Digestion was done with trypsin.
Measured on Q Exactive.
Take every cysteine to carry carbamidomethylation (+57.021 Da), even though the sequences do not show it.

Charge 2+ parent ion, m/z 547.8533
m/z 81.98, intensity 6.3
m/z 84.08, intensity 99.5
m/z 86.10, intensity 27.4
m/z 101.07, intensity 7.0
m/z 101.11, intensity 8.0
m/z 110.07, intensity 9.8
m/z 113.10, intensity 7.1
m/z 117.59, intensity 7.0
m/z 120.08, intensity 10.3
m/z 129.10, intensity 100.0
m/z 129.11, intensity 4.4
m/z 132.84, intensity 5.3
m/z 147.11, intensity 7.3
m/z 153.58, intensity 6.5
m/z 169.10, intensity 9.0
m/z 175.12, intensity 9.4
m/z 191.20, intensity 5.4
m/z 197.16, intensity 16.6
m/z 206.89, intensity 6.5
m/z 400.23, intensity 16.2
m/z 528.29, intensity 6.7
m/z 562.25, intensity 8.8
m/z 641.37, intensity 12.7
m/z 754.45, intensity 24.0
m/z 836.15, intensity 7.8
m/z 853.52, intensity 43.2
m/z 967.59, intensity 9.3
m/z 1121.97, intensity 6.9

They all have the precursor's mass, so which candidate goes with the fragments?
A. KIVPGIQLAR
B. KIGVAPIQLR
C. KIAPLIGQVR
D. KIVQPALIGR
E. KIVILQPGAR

Pick E, KIVILQPGAR. The number of matched b and y ions is 3 for A, 2 for B, 2 for C, 3 for D and 6 for E.

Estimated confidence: confident
Fragment matches:
y1	175.12
y4	400.23
y5	528.29
y6	641.37
y7	754.45
y8	853.52
a1	101.11
immonium K-17	84.08
immonium L/I	86.10
immonium Q	101.07